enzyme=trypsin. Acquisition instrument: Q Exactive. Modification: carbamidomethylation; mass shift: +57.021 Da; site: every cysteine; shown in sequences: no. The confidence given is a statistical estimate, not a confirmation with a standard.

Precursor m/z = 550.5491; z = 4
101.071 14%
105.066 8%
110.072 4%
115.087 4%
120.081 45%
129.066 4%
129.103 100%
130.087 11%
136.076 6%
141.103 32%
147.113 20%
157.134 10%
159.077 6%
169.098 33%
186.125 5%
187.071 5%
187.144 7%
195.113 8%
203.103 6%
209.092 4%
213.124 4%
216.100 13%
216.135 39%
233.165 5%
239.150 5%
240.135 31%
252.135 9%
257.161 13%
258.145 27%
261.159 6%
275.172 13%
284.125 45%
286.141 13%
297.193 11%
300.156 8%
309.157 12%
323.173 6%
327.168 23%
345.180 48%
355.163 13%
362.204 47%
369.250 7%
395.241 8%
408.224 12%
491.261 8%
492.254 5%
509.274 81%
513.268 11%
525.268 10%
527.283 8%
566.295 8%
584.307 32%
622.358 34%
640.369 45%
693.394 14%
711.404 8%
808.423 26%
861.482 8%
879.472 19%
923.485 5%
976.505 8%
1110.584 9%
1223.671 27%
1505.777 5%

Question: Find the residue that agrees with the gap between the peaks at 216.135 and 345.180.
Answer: The separation is 129.045, consistent with glutamate (E) at residue mass 129.043.

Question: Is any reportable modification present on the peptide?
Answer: Negative.

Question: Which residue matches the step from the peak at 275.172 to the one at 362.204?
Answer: The gap is 87.032, which matches serine (S), residue mass 87.032.

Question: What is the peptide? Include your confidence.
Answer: SKEPAAPAKETLPADAIFSQK
Estimated probability: 0.99

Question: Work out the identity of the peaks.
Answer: [(101.07, "immonium Q"), (120.08, "immonium F"), (129.10, "y1-H2O"), (130.09, "y1-NH3"), (141.10, "internal-PA-CO"), (147.11, "y1"), (159.08, "internal-AD-CO"), (169.10, "internal-PA"), (187.07, "internal-AD"), (216.10, "internal-SQ"), (216.14, "b2"), (233.17, "internal-IF-CO"), (240.14, "internal-PAA"), (257.16, "y2-H2O"), (258.15, "y2-NH3"), (261.16, "internal-IF"), (275.17, "y2"), (284.13, "internal-PAD"), (297.19, "internal-PAK"), (300.16, "internal-DAI"), (327.17, "b3-H2O"), (345.18, "b3"), (355.16, "internal-PADA"), (362.20, "y3"), (408.22, "internal-PAAPA"), (491.26, "y4-H2O"), (509.27, "y4"), (513.27, "b5"), (527.28, "internal-PAKET"), (566.30, "b6-H2O"), (584.31, "b6"), (622.36, "y5"), (640.37, "internal-PAKETL"), (693.39, "y6"), (808.42, "y7"), (976.51, "y9"), (1110.58, "b11"), (1223.67, "b12")]

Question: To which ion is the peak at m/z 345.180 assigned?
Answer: The peak at m/z 345.180 belongs to b3, i.e. the first 3 residues (SKE), charge 1+.

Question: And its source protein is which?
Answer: Methionine--tRNA ligase (metG, A0A0B7GWC0, Treponema phagedenis), residues 587 to 607.